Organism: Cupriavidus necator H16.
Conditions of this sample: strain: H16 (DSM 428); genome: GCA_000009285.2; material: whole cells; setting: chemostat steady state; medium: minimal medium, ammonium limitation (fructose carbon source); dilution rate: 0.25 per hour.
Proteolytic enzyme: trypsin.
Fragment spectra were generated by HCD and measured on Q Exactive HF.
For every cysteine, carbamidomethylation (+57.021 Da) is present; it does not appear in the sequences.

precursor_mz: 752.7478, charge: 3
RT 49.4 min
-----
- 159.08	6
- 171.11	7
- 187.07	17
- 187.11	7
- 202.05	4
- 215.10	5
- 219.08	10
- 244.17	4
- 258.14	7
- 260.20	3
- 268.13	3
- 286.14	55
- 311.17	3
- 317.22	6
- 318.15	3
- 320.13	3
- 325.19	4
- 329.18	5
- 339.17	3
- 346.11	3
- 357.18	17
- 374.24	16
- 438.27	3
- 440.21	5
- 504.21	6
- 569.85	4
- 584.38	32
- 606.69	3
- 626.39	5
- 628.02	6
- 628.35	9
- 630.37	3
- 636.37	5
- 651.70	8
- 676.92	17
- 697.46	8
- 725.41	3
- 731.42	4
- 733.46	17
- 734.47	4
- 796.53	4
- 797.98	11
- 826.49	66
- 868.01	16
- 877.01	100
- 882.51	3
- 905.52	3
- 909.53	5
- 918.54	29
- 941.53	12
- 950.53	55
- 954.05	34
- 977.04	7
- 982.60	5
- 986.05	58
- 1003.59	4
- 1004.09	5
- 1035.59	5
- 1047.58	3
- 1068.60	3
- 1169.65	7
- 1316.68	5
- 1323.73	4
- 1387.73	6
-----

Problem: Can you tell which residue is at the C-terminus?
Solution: Lysine (K)

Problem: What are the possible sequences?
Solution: ADVAM(+15.99)TGEITLRGEVLPIGGLK 99%

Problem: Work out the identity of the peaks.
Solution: {"a2+": 159.08, "int. VA": 171.11, "b2+": 187.07, "int. DV-CO": 187.11, "int. DV": 215.10, "int. AM(+15.99)": 219.08, "y5++": 244.17, "a3+": 258.14, "y2+": 260.20, "b3-H2O+": 268.13, "b3+": 286.14, "y3+": 317.22, "int. VAM(+15.99)": 318.15, "int. AM(+15.99)T": 320.13, "int. PIGG": 325.19, "a4+": 329.18, "b4-H2O+": 339.17, "b4+": 357.18, "y4+": 374.24, "int. PIGGL": 438.27, "b5-CH4SO+": 440.21, "b5+": 504.21, "y11++": 569.85, "y6+": 584.38, "y12++": 626.39, "y13++": 676.92, "y7+": 697.46, "prec-CH4SO+++": 731.42, "y14++": 733.46, "y8+": 796.53, "y15++": 797.98, "y16++": 826.49, "y17-H2O++": 868.01, "y17++": 877.01, "y18-CH4SO++": 918.54, "y18-H2O++": 941.53, "y18++": 950.53, "y19-CH4SO++": 954.05, "y19-H2O++": 977.04, "y10+": 982.60, "y19++": 986.05, "y20-CH4SO++": 1003.59, "y20-CH4SO++ isotope": 1004.09, "y20++": 1035.59}

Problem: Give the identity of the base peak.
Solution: It is y17++ at m/z 877.01: the last 17 residues (TGEITLRGEVLPIGGLK), charge 2+.

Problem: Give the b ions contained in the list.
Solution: b2, b3, b4 and b5.

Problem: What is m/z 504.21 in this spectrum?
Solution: m/z 504.21 is due to b5+, that is, the first 5 residues (ADVAM), charge 1+.

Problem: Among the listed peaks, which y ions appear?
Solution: y2, y3, y4, y5, y6, y7, y8, y10, y11, y12, y13, y14, y15, y16, y17, y18, y19 and y20.